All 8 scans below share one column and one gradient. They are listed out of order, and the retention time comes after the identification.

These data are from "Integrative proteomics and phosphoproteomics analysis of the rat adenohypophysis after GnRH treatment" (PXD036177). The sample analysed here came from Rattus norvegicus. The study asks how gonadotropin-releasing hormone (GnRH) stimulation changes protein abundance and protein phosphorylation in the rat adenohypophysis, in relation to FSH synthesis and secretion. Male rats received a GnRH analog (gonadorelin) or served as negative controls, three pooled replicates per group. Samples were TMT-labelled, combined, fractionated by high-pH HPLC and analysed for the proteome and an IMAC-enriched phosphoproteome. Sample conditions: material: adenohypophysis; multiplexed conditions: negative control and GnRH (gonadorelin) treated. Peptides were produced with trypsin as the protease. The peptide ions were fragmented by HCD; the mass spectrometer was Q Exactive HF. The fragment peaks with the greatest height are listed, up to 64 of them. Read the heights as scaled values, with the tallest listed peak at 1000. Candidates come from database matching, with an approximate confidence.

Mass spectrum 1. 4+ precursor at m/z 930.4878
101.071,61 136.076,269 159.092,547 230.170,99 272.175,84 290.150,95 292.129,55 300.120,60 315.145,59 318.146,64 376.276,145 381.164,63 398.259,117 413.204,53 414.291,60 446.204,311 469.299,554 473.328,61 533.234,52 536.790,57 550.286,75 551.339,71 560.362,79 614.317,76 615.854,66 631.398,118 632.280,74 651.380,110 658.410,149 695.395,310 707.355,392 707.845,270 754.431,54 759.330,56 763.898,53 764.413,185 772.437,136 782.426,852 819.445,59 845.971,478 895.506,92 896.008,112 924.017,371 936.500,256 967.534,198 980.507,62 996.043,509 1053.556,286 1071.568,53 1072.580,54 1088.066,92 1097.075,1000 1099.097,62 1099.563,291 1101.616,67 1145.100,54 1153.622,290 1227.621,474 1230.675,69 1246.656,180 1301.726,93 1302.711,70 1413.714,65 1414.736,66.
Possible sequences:
1) (tmt)-PAAPESPGYQWLSDGSGVFEIAEASGVRPGTK(tmt)	99%
Interpreted peaks: 376.276 [y1]; 631.398 [y4]; 551.339 [y9^2]; 615.854 [y10^2]; 651.380 [y11^2]; 772.437 [y13^2]; 845.971 [y14^2]; 895.506 [y15^2]; 924.017 [y16^2]; 967.534 [y17^2]; 996.043 [y18^2]; 1053.556 [y19^2]; 1097.075 [y20^2]; 1153.622 [y21^2]; 1246.656 [y22^2]; 398.259 [b2]; 469.299 [b3]; 695.395 [b5]; 782.426 [b6]; 936.500 [b8]; 1099.563 [b9]; 1227.621 [b10]; 1413.714 [b11]; 1088.066 [y20-18^2]; 1145.100 [y21-17^2]; 764.413 [b6-18]; 754.431 [a6]; 1071.568 [a9]; 292.129 [internal YQ]; 315.145 [internal QW]; 318.146 [internal PGY]; 446.204 [internal PGYQ]; 632.280 [internal PGYQW]; 101.071 [imm Q]; 136.076 [imm Y]; 159.092 [imm W]; 230.170 [tag ion]; 896.008 [y15^2+i]; 1072.580 [a9+i]
RT: 49.8 min

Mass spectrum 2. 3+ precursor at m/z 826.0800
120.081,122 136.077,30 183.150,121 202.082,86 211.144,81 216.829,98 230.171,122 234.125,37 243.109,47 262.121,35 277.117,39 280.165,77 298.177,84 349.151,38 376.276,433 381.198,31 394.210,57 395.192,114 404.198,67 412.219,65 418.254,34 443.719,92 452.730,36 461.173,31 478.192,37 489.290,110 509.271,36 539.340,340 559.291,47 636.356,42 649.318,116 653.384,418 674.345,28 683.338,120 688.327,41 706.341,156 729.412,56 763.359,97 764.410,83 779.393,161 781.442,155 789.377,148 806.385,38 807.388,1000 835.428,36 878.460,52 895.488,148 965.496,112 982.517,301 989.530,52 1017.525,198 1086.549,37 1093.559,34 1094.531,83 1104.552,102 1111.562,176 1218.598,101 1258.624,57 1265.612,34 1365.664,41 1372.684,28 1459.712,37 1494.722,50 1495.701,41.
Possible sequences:
1) (tmt)-STAC(cam)GTPLSNFESNQNYK(tmt)	99%
Interpreted peaks: 376.276 [y1]; 539.340 [y2]; 653.384 [y3]; 781.442 [y4]; 895.488 [y5]; 982.517 [y6]; 1111.562 [y7]; 1258.624 [y8]; 1372.684 [y9]; 1459.712 [y10]; 835.428 [y12^2]; 418.254 [b2]; 489.290 [b3]; 649.318 [b4]; 706.341 [b5]; 807.388 [b6]; 1017.525 [b8]; 1104.552 [b9]; 1218.598 [b10]; 1365.664 [b11]; 1494.722 [b12]; 636.356 [y3-17]; 764.410 [y4-17]; 878.460 [y5-17]; 965.496 [y6-17]; 1093.559 [y7-18]; 1094.531 [y7-17]; 688.327 [b5-18]; 789.377 [b6-18]; 1086.549 [b9-18]; 779.393 [a6]; 989.530 [a8]; 183.150 [internal PL-28]; 202.082 [internal SN]; 211.144 [internal PL]; 234.125 [internal NF-28]; 243.109 [internal NQ]; 262.121 [internal NF]; 277.117 [internal FE]; 280.165 [internal PLS-18]; 298.177 [internal PLS]; 349.151 [internal SNF]; 412.219 [internal PLSN]; 478.192 [internal SNFE]; 559.291 [internal PLSNF]; 120.081 [imm F]; 136.077 [imm Y]; 230.171 [tag ion]
RT: 38.6 min

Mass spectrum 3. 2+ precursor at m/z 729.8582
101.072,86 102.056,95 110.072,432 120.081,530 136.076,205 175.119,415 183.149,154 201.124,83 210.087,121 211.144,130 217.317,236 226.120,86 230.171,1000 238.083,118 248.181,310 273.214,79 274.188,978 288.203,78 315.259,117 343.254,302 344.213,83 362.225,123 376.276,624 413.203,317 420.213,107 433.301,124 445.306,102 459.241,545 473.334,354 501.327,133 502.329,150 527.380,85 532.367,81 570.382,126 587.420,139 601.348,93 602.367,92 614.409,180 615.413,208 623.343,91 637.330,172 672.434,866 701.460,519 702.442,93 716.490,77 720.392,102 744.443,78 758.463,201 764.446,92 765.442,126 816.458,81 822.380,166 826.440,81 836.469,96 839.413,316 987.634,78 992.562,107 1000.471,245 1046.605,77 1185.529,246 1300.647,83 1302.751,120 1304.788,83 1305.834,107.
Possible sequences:
1) (tmt)-NN(deam)FTDFTDVR	99%
Interpreted peaks: 175.119 [y1]; 274.188 [y2]; 637.330 [y5]; 1000.471 [y8]; 344.213 [b1]; 459.241 [b2]; 822.380 [b5]; 1185.529 [b8]; 120.081 [imm F]; 230.171 [tag ion]
RT: 42.4 min

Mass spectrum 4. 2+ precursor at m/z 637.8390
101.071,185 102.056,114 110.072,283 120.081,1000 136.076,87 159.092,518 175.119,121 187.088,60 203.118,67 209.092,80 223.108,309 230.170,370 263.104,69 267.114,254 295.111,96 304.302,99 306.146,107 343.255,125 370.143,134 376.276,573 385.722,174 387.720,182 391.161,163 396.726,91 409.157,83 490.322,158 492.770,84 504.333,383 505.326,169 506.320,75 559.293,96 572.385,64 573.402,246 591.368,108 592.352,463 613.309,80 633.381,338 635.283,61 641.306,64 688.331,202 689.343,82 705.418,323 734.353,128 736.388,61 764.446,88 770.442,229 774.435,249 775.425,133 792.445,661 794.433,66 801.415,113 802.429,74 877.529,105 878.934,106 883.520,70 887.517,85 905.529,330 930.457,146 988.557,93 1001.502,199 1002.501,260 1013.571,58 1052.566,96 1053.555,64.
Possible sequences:
1) (tmt)-IFTNSLM(ox)FG	99%
Interpreted peaks: 223.108 [y2]; 370.143 [y3]; 343.255 [b1]; 490.322 [b2]; 591.368 [b3]; 705.418 [b4]; 792.445 [b5]; 905.529 [b6]; 1052.566 [b7]; 306.146 [y3-64]; 774.435 [b5-18]; 775.425 [b5-17]; 887.517 [b6-18]; 764.446 [a5]; 877.529 [a6]; 120.081 [imm F]; 230.170 [tag ion]
RT: 50.8 min

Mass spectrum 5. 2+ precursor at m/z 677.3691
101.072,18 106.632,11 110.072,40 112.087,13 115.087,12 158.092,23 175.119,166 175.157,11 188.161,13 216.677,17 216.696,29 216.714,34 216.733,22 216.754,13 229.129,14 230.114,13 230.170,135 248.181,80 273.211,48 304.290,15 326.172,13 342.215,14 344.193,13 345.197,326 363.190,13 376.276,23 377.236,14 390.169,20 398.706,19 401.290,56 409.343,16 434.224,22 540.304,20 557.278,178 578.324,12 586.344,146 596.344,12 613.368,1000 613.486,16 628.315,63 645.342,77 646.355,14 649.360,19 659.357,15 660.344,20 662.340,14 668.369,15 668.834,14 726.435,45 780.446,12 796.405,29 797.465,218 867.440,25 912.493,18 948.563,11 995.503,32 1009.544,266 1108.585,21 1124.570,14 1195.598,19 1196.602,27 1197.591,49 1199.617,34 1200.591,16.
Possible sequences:
1) (tmt)-DPDAPAAQLAR	99%
Interpreted peaks: 175.119 [y1]; 797.465 [y8]; 912.493 [y9]; 1009.544 [y10]; 345.197 [b1]; 557.278 [b3]; 628.315 [b4]; 796.405 [b6]; 867.440 [b7]; 995.503 [b8]; 1108.585 [b9]; 158.092 [y1-17]; 229.129 [y2-17]; 342.215 [y3-17]; 668.369 [precursor-18^2]; 101.072 [imm Q]; 112.087 [imm R-17]; 230.170 [tag ion]
RT: 23.3 min

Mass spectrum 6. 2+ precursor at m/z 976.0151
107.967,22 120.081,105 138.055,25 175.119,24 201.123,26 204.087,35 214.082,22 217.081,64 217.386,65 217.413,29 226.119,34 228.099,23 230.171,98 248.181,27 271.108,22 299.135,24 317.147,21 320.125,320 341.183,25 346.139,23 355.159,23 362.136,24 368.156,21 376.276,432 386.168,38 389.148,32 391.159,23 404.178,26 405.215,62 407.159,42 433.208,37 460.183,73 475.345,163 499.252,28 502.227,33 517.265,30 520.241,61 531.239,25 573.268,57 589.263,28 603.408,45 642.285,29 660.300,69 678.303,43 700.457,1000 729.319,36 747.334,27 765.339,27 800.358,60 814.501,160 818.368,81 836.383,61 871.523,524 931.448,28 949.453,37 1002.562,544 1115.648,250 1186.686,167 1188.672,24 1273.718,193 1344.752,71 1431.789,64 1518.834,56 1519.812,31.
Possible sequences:
1) FGDLSSASAIMGNPQVK(tmt)	99%
Interpreted peaks: 376.276 [y1]; 475.345 [y2]; 603.408 [y3]; 700.457 [y4]; 814.501 [y5]; 871.523 [y6]; 1002.562 [y7]; 1115.648 [y8]; 1186.686 [y9]; 1273.718 [y10]; 1344.752 [y11]; 1431.789 [y12]; 320.125 [b3]; 433.208 [b4]; 520.241 [b5]; 765.339 [b8]; 836.383 [b9]; 502.227 [b5-18]; 589.263 [b6-18]; 660.300 [b7-18]; 747.334 [b8-18]; 818.368 [b9-18]; 931.448 [b10-18]; 405.215 [a4]; 201.123 [internal LS]; 226.119 [internal PQ]; 317.147 [internal SASA]; 120.081 [imm F]; 230.171 [tag ion]
RT: 43.9 min

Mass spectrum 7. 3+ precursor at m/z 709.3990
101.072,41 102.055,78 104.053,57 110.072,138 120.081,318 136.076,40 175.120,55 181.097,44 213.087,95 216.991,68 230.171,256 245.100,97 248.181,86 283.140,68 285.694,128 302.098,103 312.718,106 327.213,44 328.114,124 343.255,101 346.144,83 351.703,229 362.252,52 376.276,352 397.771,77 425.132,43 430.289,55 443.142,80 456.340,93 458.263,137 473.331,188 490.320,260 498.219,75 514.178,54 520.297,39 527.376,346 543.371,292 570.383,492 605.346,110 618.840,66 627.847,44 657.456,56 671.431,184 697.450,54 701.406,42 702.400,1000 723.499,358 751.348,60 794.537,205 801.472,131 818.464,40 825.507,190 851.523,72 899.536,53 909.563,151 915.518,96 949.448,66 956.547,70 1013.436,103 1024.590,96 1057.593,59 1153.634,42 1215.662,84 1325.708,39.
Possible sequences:
1) (tmt)-LIAPVADDETAVPN(deam)NK(tmt)	95%
Interpreted peaks: 376.276 [y1]; 490.320 [y2]; 605.346 [y3]; 702.400 [y4]; 351.703 [y4^2]; 801.472 [y5]; 343.255 [b1]; 456.340 [b2]; 527.376 [b3]; 723.499 [b5]; 794.537 [b6]; 909.563 [b7]; 1024.590 [b8]; 1153.634 [b9]; 1325.708 [b11]; 213.087 [internal PN(deam)]; 302.098 [internal ADD]; 498.219 [internal PVADD]; 102.055 [imm E]; 230.171 [tag ion]
RT: 43.8 min

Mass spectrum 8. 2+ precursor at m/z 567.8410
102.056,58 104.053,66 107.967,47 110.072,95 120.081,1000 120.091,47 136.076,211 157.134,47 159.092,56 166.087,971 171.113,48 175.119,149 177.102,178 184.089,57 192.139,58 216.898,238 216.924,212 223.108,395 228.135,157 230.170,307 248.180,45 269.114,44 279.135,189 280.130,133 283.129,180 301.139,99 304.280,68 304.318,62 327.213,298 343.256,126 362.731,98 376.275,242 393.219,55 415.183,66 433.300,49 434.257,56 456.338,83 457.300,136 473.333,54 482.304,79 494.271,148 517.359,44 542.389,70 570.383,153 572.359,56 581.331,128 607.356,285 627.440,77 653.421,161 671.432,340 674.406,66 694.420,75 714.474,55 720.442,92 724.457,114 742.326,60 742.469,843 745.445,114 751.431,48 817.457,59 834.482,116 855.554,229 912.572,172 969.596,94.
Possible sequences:
1) (tmt)-LNLTALGGF	99%
Interpreted peaks: 166.087 [y1]; 223.108 [y2]; 280.130 [y3]; 393.219 [y4]; 343.256 [b1]; 457.300 [b2]; 570.383 [b3]; 671.432 [b4]; 742.469 [b5]; 855.554 [b6]; 912.572 [b7]; 969.596 [b8]; 653.421 [b4-18]; 724.457 [b5-18]; 542.389 [a3]; 714.474 [a5]; 171.113 [internal LG]; 228.135 [internal NL]; 120.081 [imm F]; 230.170 [tag ion]
RT: 53.9 min